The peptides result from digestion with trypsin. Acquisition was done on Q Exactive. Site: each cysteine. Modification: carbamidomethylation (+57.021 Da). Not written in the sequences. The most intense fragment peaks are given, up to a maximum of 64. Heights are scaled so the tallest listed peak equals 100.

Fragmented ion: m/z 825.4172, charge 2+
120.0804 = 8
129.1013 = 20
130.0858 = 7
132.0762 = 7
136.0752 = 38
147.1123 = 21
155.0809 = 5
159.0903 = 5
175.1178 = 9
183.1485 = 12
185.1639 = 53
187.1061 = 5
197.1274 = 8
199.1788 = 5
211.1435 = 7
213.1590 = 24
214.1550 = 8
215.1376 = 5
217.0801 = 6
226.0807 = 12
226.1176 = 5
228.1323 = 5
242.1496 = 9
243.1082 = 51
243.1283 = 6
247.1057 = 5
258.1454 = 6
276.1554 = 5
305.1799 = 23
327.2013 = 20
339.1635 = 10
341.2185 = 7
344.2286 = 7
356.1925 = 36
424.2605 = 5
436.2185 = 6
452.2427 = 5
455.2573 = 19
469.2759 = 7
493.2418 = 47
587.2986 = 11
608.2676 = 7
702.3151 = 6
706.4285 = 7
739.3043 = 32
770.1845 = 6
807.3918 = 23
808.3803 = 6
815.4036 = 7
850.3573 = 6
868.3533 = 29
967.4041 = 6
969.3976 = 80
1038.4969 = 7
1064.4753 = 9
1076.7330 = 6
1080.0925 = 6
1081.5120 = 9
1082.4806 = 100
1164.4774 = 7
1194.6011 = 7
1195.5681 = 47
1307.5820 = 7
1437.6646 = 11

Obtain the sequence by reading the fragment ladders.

With m/z 825.4172 and charge 2+, the precursor has a neutral mass of 1648.820 Da.

The y-ion series, read from the C-terminus, with a start of 19.018 (water plus a proton):
y1 147.1123: +128.0945 = K
y3 305.1799: +158.0676 = a mass that would fit A + S, or G + T
y4 436.2185: +131.0386 = M
y5 493.2418: +57.0233 = G
y6 608.2676: +115.0258 = D
y7 739.3043: +131.0367 = M
y8 868.3533: +129.0490 = E
y9 969.3976: +101.0443 = T
y10 1082.4806: +113.0830 = L/I
y11 1195.5681: +113.0875 = L/I
y13 1437.6646: +242.0965 = a mass that would fit N + Q
From the last y ion to the intact peptide (MH+): 212.16 = a mass that would fit L/I + V

b ladder, starting at 1.007 for a proton, read from the N-terminus:
b2 213.1590: +212.1517 = a mass that would fit L/I + V
b3 327.2013: +114.0423 = N
b4 455.2573: +128.0560 = Q

That gives [gap 212.1517]NQLLTEMDGM[gap 158.0676]K; these steps do not settle the rest. I and L are not distinguished.

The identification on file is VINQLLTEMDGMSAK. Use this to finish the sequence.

212.1517: VI, 212.152 by calculation
158.0676: SA, 158.069 by calculation
The peptide's calculated mass is 1648.816 Da.

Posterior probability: 99%
Peaks accounted for: y_10 = 1082.4806, y_9 = 969.3976, a_2 = 185.1639, int(NQ) = 243.1082, y_5 = 493.2418, y_11 = 1195.5681, int(INQ) = 356.1925, y_7 = 739.3043, y_8 = 868.3533, b_2 = 213.1590, y_3 = 305.1799, y_1 = 147.1123, b_3 = 327.2013, y_1-18 = 129.1013, b_4 = 455.2573, y_13 = 1437.6646, y_10-18 = 1064.4753, int(QL) = 242.1496, int(QL-28) = 214.1550, int(LT-18) = 197.1274, int(INQL) = 469.2759, y_6 = 608.2676, y_1-17 = 130.0858, y_4 = 436.2185, int(IN) = 228.1323, int(LT) = 215.1376